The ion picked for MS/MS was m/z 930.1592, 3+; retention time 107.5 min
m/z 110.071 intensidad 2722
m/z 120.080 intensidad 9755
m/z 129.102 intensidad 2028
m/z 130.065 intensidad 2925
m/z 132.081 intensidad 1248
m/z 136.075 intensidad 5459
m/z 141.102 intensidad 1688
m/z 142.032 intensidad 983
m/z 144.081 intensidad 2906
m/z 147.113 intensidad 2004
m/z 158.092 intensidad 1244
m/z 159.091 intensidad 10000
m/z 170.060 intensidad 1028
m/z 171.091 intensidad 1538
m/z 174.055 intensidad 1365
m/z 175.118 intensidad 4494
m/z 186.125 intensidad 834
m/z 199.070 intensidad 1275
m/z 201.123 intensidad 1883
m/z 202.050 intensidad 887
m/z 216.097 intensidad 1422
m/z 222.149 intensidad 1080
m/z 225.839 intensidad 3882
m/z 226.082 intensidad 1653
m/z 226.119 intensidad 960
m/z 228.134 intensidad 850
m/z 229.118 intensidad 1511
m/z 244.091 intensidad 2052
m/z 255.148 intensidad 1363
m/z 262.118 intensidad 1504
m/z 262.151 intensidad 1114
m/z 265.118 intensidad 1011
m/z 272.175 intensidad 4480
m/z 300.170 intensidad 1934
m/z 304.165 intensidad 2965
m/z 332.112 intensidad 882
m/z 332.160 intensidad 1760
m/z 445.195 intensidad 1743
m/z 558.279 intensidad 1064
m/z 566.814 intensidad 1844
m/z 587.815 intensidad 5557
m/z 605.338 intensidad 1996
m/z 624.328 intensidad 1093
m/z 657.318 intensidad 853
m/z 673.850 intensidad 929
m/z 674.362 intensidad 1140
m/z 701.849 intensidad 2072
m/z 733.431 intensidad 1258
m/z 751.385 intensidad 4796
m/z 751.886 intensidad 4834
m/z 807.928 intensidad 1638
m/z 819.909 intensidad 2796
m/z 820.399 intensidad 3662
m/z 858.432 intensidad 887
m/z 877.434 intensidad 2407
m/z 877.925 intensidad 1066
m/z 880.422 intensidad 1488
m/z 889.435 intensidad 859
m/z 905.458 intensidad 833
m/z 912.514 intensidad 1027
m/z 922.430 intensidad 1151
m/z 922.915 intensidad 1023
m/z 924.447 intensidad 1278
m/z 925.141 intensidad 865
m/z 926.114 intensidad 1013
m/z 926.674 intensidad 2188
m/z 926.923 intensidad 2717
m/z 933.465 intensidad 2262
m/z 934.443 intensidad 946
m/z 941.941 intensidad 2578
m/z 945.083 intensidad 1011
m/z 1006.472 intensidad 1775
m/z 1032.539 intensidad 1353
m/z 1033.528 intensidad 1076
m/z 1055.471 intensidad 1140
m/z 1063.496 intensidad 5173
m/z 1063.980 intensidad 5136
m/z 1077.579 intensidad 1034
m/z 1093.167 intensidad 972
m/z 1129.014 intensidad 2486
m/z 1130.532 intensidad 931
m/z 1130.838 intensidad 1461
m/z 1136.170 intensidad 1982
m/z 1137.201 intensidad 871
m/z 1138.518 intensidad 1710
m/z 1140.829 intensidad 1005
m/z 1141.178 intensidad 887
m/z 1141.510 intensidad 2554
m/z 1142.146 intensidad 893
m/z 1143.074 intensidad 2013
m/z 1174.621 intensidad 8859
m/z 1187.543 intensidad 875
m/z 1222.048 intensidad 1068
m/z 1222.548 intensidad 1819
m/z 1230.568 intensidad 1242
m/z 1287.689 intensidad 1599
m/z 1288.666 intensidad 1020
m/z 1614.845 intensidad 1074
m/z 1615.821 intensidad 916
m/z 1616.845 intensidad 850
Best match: KDQVE[+57.0215]YLVQQNVIPPFC[+57.0215]NLLSVK, 0.30 or K[+57.0215]DQVEYLVQQNVIPPFC[+57.0215]NLLSVK, 0.30 or [+57.0215]-KDQVEYLVQQNVIPPFC[+57.0215]NLLSVK, 0.10 or KD[+57.0215]QVEYLVQQNVIPPFC[+57.0215]NLLSVK, 0.05
Localization is not certain.
Observed mass: 2787.456 Da
Interpreted peaks for the leading candidate: 147.11 is y1, 1077.58 is y9, 1174.62 is y10, 587.82 is y10^2, 1287.69 is y11, 657.32 is b5, 933.47 is b7, 1032.54 is b8, 1288.67 is b10, 701.85 is b11^2, 751.39 is b12^2, 1614.85 is b13, 807.93 is b13^2, 129.10 is y1-H2O, 226.12 is b2-H2O, 120.08 is immonium F, 136.08 is immonium Y, 751.89 is b12^2+i

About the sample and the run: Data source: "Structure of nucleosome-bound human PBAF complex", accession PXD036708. organism=Homo sapiens. Conditions of this sample: strain: Expi293F; material: purified recombinant PBAF complex bound to acetylated nucleosome; treatment: DSS cross-linking with ADP-BeF3. The digest was prepared with trypsin. Tandem mass spectra were obtained on Q Exactive by means of HCD fragmentation.